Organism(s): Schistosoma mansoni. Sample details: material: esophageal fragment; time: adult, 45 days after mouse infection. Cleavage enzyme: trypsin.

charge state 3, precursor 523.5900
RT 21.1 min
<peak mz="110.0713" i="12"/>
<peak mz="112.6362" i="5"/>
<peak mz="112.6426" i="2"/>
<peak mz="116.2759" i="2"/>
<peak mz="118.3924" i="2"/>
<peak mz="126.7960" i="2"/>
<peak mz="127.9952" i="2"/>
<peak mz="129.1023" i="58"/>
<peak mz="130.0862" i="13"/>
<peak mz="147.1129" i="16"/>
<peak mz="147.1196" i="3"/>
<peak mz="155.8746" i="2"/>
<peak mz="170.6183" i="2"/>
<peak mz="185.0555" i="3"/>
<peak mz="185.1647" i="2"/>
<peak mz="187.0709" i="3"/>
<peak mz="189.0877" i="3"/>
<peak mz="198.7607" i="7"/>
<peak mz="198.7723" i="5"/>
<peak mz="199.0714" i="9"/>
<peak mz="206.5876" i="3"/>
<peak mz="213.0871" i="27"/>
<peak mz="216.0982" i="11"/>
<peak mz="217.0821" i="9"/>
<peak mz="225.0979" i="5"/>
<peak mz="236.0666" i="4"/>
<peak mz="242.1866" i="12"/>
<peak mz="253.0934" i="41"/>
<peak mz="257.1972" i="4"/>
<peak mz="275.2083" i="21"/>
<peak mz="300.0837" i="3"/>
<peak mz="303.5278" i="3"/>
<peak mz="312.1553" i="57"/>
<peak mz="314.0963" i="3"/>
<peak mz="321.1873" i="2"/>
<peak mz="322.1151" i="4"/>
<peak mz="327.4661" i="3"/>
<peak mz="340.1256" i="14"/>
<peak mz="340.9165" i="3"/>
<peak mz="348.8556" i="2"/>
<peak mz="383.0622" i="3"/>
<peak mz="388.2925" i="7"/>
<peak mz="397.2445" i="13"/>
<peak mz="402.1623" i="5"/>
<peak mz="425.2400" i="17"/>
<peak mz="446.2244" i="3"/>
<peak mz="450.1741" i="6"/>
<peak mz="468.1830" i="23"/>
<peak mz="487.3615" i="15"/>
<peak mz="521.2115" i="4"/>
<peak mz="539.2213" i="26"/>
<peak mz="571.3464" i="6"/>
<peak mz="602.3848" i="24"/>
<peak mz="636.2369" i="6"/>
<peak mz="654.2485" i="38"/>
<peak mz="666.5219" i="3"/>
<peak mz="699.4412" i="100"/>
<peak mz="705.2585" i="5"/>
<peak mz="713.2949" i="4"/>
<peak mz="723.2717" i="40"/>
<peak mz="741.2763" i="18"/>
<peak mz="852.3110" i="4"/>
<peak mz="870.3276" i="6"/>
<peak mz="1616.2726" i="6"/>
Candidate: DHSQADSEPDVIKK (99%)
Modified residues: none | Formula: C65H105N19O26 | Precursor error: +0.2 ppm | Share of listed intensity explained: 86% | Backbone bonds with an ion: 12 of 13 | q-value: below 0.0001
Fragment annotation:
<peak mz="110.0713" i="12"/> <imm. H>
<peak mz="112.6362" i="5"/> <?>
<peak mz="112.6426" i="2"/> <?>
<peak mz="116.2759" i="2"/> <?>
<peak mz="118.3924" i="2"/> <?>
<peak mz="126.7960" i="2"/> <?>
<peak mz="127.9952" i="2"/> <?>
<peak mz="129.1023" i="58"/> <y1-H2O>
<peak mz="130.0862" i="13"/> <y1-NH3>
<peak mz="147.1129" i="16"/> <y1>
<peak mz="147.1196" i="3"/> <?>
<peak mz="155.8746" i="2"/> <?>
<peak mz="170.6183" i="2"/> <?>
<peak mz="185.0555" i="3"/> <?>
<peak mz="185.1647" i="2"/> <?>
<peak mz="187.0709" i="3"/> <int(AD)>
<peak mz="189.0877" i="3"/> <int(SE-CO)>
<peak mz="198.7607" i="7"/> <?>
<peak mz="198.7723" i="5"/> <?>
<peak mz="199.0714" i="9"/> <int(SE-H2O)>
<peak mz="206.5876" i="3"/> <?>
<peak mz="213.0871" i="27"/> <int(PD)>
<peak mz="216.0982" i="11"/> <int(SQ)>
<peak mz="217.0821" i="9"/> <int(SE)>
<peak mz="225.0979" i="5"/> <a2>
<peak mz="236.0666" i="4"/> <?>
<peak mz="242.1866" i="12"/> <int(IK)>
<peak mz="253.0934" i="41"/> <b2>
<peak mz="257.1972" i="4"/> <y2-H2O>
<peak mz="275.2083" i="21"/> <y2>
<peak mz="300.0837" i="3"/> <?>
<peak mz="303.5278" i="3"/> <?>
<peak mz="312.1553" i="57"/> <int(PDV)>
<peak mz="314.0963" i="3"/> <?>
<peak mz="321.1873" i="2"/> <?>
<peak mz="322.1151" i="4"/> <b3-H2O>
<peak mz="327.4661" i="3"/> <?>
<peak mz="340.1256" i="14"/> <b3>
<peak mz="340.9165" i="3"/> <?>
<peak mz="348.8556" i="2"/> <?>
<peak mz="383.0622" i="3"/> <?>
<peak mz="388.2925" i="7"/> <y3>
<peak mz="397.2445" i="13"/> <?>
<peak mz="402.1623" i="5"/> <int(SQAD)>
<peak mz="425.2400" i="17"/> <int(PDVI)>
<peak mz="446.2244" i="3"/> <?>
<peak mz="450.1741" i="6"/> <b4-H2O>
<peak mz="468.1830" i="23"/> <b4>
<peak mz="487.3615" i="15"/> <y4>
<peak mz="521.2115" i="4"/> <b5-H2O>
<peak mz="539.2213" i="26"/> <b5>
<peak mz="571.3464" i="6"/> <?>
<peak mz="602.3848" i="24"/> <y5>
<peak mz="636.2369" i="6"/> <b6-H2O>
<peak mz="654.2485" i="38"/> <b6>
<peak mz="666.5219" i="3"/> <?>
<peak mz="699.4412" i="100"/> <y6>
<peak mz="705.2585" i="5"/> <?>
<peak mz="713.2949" i="4"/> <?>
<peak mz="723.2717" i="40"/> <b7-H2O>
<peak mz="741.2763" i="18"/> <b7>
<peak mz="852.3110" i="4"/> <b8-H2O>
<peak mz="870.3276" i="6"/> <b8>
<peak mz="1616.2726" i="6"/> <?>